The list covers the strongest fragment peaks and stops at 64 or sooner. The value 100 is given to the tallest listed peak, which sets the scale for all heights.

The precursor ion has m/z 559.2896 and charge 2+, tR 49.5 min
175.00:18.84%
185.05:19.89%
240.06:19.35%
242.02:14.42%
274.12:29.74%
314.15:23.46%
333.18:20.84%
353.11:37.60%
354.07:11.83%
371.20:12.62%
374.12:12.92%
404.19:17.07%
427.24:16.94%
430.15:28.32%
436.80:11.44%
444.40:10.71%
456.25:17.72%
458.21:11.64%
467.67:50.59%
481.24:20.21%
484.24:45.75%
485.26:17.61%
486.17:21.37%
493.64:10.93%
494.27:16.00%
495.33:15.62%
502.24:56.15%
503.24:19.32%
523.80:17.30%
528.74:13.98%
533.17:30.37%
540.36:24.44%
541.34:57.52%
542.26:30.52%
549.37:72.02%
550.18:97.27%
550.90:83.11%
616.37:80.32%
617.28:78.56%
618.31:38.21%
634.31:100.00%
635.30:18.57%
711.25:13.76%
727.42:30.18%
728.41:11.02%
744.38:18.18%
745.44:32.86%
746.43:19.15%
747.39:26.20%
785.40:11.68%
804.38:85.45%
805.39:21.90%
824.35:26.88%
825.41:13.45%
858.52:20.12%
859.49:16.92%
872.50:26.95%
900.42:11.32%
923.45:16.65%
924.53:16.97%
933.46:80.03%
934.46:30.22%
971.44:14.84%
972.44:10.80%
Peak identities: b2 (185.05) | b3 (314.15) | y3 (333.18) | b4-H2O (353.11) | b4-H2O 13C (354.07) | b4 (371.20) | y4 (404.19) | a5 (456.25) | b5 (484.24) | b5 13C (485.26) | y10²⁺ (523.80) | y5 (533.17) | parent-H2O²⁺ (550.18) | y6 (634.31) | y6 13C (635.30) | y7 (747.39) | b8 (785.40) | y8 (804.38) | y8 13C (805.39) | b9 (900.42) | y9 (933.46) | y9 13C (934.46) | b10 (971.44) | b10 13C (972.44)
Best candidate: ALEGLTEADAK (secure, 99%)
Chemical formula: C47H80N12O19 | Share of listed intensity explained: 41% | Bonds covered: 10 of 10 | Species: Thermaerobacillus caldiproteolyticus | Observed mass: 1116.565 Da

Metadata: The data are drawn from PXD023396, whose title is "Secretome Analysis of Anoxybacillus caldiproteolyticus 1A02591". The sample comes from Thermaerobacillus caldiproteolyticus. Experimental condition: strain: 1A02591; material: culture supernatant (secretome); medium: casein medium (0.3% casein, 0.2% yeast extract, artificial seawater, pH 7.5); time: 12 h growth at 55°C; extract: TCA/acetone precipitated proteins, trypsin digest; genome: JAEILW000000000. Proteins were cut into peptides with trypsin. Spectra were acquired by CID fragmentation; the instrument was LTQ Orbitrap Elite. Fragment m/z values are accurate only to about 0.5.